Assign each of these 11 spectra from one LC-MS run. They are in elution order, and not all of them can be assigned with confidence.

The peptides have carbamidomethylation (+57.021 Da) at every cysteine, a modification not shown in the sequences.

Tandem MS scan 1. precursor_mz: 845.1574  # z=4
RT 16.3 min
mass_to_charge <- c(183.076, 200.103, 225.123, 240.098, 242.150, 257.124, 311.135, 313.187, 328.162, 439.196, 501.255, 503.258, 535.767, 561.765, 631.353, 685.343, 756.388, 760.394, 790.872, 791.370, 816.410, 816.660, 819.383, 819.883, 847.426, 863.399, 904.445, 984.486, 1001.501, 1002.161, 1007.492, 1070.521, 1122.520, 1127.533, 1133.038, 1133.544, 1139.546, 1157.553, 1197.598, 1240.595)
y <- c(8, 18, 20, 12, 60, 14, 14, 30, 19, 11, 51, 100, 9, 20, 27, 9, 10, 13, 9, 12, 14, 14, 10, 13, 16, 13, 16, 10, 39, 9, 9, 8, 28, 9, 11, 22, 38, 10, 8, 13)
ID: IQAQQQATKPSKEVSGPNETSS[Phospho]PGSEKPSGSR (prob. 85%); alternatively anything else (prob. 15%)
Monoisotopic mass: 3376.5896 Da
Assignments:
QA internal 200.10
b2-NH3 225.12
b2 242.15
QQ internal 257.12
b3 313.19
QAQ internal 328.16
y10^2 501.26
y5 503.26
y11-H3PO4^2 535.77
y6 631.35
y7 760.39
y8 847.43
y9 904.45
y10 1001.50
y11-H3PO4 1070.52
y12-H3PO4 1157.55

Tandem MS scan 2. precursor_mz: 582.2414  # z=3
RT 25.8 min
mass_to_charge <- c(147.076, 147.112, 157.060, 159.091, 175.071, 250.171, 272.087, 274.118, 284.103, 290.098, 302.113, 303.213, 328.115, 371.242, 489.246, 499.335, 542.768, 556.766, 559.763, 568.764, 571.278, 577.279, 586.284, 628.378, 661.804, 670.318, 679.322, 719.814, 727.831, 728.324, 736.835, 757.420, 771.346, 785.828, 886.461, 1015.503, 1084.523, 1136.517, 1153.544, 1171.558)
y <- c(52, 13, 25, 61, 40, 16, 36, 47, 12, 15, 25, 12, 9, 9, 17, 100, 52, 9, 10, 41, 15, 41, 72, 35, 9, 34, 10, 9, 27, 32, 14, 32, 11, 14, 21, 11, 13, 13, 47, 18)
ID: SSDWSS[Phospho]EEEEPVRK (prob. 99%)
Monoisotopic mass: 1743.6989 Da
Assignments:
a2 147.08
y1 147.11
b2-H2O 157.06
W immonium 159.09
b2 175.07
y4^2 250.17
b3-H2O 272.09
WS internal 274.12
b3 290.10
DW internal 302.11
y2 303.21
y4 499.34
y9-H3PO4^2 542.77
y10-H3PO4^2 586.28
y5 628.38
y11-H3PO4^2 679.32
y12-H3PO4^2 736.84
y6 757.42
y12^2 785.83
y7 886.46
y8 1015.50
y9-H3PO4 1084.52
y10-H3PO4 1171.56

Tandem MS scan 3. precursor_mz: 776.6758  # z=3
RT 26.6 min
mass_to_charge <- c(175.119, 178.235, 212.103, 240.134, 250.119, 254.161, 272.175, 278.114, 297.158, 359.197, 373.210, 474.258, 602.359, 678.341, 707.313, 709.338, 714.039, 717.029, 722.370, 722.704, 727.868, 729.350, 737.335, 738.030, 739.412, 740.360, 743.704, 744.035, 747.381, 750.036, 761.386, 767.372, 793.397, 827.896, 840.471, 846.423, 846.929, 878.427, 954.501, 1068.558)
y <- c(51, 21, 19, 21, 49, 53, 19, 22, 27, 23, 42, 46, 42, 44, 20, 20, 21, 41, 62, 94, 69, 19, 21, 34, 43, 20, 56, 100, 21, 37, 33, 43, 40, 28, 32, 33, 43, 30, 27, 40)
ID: QSVM[Oxidation]NS[Phospho]PTATM[Oxidation]NNTHSNILR (prob. 80%); alternatively QS[Phospho]VM[Oxidation]NSPTATM[Oxidation]NNTHSNILR (prob. 5%)
These differ only in where the modification sits.
Assignments for the leading candidate:
y1 175.12
b3-H2O 297.16
y5 602.36
y6 739.41
y14^2 793.40
y15-H3PO4^2 827.90
y7 840.47
y8 954.50
y9 1068.56

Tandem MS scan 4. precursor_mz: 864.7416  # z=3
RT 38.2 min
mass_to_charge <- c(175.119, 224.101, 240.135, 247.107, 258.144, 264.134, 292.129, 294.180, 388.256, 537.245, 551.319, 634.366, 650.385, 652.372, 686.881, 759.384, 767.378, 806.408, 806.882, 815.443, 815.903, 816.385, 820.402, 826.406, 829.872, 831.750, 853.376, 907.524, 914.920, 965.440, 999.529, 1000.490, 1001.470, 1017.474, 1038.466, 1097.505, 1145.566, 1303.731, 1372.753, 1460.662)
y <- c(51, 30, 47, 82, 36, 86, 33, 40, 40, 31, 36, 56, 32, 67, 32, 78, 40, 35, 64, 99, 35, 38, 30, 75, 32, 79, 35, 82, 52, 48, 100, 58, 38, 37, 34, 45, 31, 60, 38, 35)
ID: QYTEDNDQKS[Phospho]PGNKGSLVYAGIK (prob. 90%)
Monoisotopic mass: 2591.1905 Da
Assignments:
GSL-H2O internal 240.14
GSL internal 258.14
a2 264.13
b2 292.13
y4 388.26
y5 551.32
y6 650.39
y13^2 652.37
y14-H3PO4^2 686.88
y9 907.52
y13 1303.73
y14-H3PO4 1372.75

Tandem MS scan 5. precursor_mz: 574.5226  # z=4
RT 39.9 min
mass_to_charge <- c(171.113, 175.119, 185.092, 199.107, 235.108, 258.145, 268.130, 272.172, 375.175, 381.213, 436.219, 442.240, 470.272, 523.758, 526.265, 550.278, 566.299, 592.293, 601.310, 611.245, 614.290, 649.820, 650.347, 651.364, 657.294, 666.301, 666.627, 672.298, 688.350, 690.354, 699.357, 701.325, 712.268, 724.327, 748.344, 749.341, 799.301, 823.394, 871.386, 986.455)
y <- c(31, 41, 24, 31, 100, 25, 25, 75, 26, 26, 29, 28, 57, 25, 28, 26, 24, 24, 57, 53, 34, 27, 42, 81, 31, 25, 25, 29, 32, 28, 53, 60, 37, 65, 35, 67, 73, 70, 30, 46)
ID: TDHGAEIVYKSPVVSGDTS[Phospho]PR (prob. 75%); alternatively TDHGAEIVYKSPVVSGDT[Phospho]SPR (prob. 20%)
These differ only in where the modification sits.
Assignments for the leading candidate:
y1 175.12
SP internal 185.09
y2 272.17
y4-H3PO4 442.24
b11-H2O^2 592.29
b6 611.25
y6-H3PO4 614.29
b12^2 649.82
b13-H2O^2 690.35
b13^2 699.36
y7-H3PO4 701.33
y6 712.27
b7 724.33
y7 799.30
b8 823.39
b9 986.46

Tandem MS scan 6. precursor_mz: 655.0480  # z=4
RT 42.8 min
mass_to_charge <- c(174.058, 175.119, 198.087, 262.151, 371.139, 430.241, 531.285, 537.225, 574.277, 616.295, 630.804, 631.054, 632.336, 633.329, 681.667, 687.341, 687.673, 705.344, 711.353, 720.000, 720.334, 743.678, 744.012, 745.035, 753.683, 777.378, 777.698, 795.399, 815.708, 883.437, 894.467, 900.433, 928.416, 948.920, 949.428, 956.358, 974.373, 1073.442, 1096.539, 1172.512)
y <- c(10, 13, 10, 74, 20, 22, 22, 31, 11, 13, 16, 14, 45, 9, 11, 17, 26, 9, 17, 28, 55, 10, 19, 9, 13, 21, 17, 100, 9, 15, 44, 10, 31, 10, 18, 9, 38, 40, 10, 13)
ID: [Acetyl]-MNTAPSRPS[Phospho]PTRRDPYSFGDSR (prob. 55%); alternatively [Acetyl]-MNT[Phospho]APSRPSPTRRDPYSFGDSR (prob. 15%); alternatively [Acetyl]-MNTAPS[Phospho]RPSPTRRDPYSFGDSR (prob. 15%)
These differ only in where the modification sits.
Assignments for the leading candidate:
b1 174.06
y1 175.12
y2 262.15
b3-H2O 371.14
y18^3 720.00
y12-NH3^2 720.33
y19^3 743.68
y19^3 iso1 744.01
y13^2 777.38
y8 928.42

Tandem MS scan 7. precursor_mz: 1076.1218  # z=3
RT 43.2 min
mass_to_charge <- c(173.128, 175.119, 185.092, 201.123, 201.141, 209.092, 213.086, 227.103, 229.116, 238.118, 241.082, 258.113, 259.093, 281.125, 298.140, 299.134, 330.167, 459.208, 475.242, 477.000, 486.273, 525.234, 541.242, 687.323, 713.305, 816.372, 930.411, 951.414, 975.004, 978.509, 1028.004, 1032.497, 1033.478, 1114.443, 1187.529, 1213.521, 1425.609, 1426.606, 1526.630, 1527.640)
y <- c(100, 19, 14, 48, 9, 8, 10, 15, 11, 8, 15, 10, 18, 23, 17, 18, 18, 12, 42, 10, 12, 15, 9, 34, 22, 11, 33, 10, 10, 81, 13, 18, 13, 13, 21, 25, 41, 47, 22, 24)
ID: TVEEPSNPEASSSTSVTPDVS[Phospho]DNEPDHYR (prob. 90%)
Monoisotopic mass: 3225.3259 Da
Assignments:
a2 173.13
y1 175.12
PS internal 185.09
b2 201.12
EP-H2O internal 209.09
PD internal 213.09
EP internal 227.10
EE-H2O internal 241.08
EE internal 259.09
PSN-H2O internal 281.13
PEA internal 298.14
PSN internal 299.13
b3 330.17
b4 459.21
y3 475.24
PSNPE internal 525.23
y5 687.32
y12-H3PO4^2 713.31
y6 816.37
y7 930.41
y9-H3PO4 1114.44
y10-H3PO4 1213.52
y12-H3PO4 1425.61
y12-H3PO4 iso1 1426.61
b28^2 1526.63

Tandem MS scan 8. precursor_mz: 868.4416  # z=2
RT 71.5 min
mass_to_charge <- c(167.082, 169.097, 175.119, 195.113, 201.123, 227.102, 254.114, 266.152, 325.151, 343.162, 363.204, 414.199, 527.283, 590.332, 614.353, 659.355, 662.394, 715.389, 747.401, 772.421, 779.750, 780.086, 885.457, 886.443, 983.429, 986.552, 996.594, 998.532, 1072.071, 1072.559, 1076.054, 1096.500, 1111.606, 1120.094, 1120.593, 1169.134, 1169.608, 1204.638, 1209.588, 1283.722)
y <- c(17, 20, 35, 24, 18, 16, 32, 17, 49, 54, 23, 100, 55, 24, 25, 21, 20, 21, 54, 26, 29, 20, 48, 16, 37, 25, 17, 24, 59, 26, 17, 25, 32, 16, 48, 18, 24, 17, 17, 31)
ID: [Acetyl]-AASAALILPES[Phospho]PSMKK (prob. 85%); alternatively anything else (prob. 15%)
Monoisotopic mass: 1734.8627 Da
Assignments:
b2-H2O 167.08
PE internal 227.10
b3-H2O 254.11
b4-H2O 325.15
b4 343.16
b5 414.20
b6 527.28
y5 590.33
y6-H3PO4 659.36
y8-H3PO4 885.46
y8 983.43
y9-H3PO4 998.53
y10 1209.59

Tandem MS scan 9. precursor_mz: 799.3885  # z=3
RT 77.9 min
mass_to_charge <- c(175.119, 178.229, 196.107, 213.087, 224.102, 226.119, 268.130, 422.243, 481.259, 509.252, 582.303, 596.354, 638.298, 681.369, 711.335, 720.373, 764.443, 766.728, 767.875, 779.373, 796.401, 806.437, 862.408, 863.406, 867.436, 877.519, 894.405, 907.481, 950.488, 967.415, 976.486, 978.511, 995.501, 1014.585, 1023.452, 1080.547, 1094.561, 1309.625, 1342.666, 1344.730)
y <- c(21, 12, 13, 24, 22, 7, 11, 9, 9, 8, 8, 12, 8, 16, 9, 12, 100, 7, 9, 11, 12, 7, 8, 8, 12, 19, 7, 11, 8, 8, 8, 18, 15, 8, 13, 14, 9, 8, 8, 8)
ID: S[Phospho]PTMEQAVQTASAHLPAPAPVGR (prob. 75%); alternatively SPT[Phospho]MEQAVQTASAHLPAPAPVGR (prob. 10%); alternatively anything else (prob. 15%)
These differ only in where the modification sits.
Assignments for the leading candidate:
y1 175.12
b3-H3PO4 268.13
PAPVG internal 422.24
y6 596.35
b14-H3PO4^2 711.34
y8 764.44
precursor-H3PO4^3 766.73
b15-H3PO4^2 767.88
y9 877.52
y19^2 950.49
y10 1014.59
y14 1344.73

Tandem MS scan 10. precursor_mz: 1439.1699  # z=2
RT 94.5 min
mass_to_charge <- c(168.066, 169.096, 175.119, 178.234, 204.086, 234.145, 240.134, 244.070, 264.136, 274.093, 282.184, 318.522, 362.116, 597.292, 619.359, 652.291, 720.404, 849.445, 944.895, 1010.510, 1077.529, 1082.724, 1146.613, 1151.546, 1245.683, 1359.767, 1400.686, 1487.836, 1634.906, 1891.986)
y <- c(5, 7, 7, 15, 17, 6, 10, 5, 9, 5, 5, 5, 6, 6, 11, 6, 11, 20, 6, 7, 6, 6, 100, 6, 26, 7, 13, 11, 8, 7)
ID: ASS[Phospho]PCQEFEQFQIVPTVETPYLAR (prob. 70%); alternatively AS[Phospho]SPCQEFEQFQIVPTVETPYLAR (prob. 20%)
These differ only in where the modification sits.
Assignments for the leading candidate:
y1 175.12
y5 619.36
y6 720.40
y7 849.45
y10 1146.61
y11 1245.68

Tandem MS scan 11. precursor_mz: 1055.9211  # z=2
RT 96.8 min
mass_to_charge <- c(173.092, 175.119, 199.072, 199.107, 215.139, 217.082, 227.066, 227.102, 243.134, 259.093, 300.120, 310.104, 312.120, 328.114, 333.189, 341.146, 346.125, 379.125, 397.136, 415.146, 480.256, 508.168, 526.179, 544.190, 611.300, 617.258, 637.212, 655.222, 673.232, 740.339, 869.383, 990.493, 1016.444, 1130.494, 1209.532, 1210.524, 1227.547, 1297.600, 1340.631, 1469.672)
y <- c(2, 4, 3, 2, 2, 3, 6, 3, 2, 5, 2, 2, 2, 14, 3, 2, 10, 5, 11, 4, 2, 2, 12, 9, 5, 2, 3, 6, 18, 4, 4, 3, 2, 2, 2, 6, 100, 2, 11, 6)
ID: [Acetyl]-SDTS[Phospho]EEIPNFEEMFASR (prob. 70%); alternatively [Acetyl]-S[Phospho]DTSEEIPNFEEMFASR (prob. 20%); alternatively [Acetyl]-SDT[Phospho]SEEIPNFEEMFASR (prob. 5%)
These differ only in where the modification sits.
Assignments for the leading candidate:
y1 175.12
EI-CO internal 215.14
a2 217.08
b2-H2O 227.07
EI internal 243.13
EE internal 259.09
b3-H2O 328.11
y3 333.19
b3 346.13
b4-H3PO4 415.15
y4 480.26
b5-H3PO4 544.19
y5 611.30
PNFEE internal 617.26
b6-H3PO4 673.23
y6 740.34
y7 869.38
y8 1016.44
y9 1130.49
y10-H2O 1209.53
y10-NH3 1210.52
y10 1227.55
y11 1340.63
y12 1469.67

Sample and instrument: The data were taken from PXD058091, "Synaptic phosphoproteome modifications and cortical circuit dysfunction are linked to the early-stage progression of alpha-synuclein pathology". Biological source: Mus musculus. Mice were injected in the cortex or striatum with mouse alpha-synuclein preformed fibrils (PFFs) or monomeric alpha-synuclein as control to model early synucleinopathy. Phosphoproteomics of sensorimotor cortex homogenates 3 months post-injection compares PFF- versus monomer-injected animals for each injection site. Recorded for this sample: strain: C57; material: sensorimotor cortex homogenate; treatment: alpha-synuclein preformed fibrils; time: 3 months post-injection; extract: phosphopeptide enrichment (PolyMAC). Enzyme: trypsin. The peptide ions were fragmented by HCD; the mass spectrometer was Orbitrap Fusion Lumos.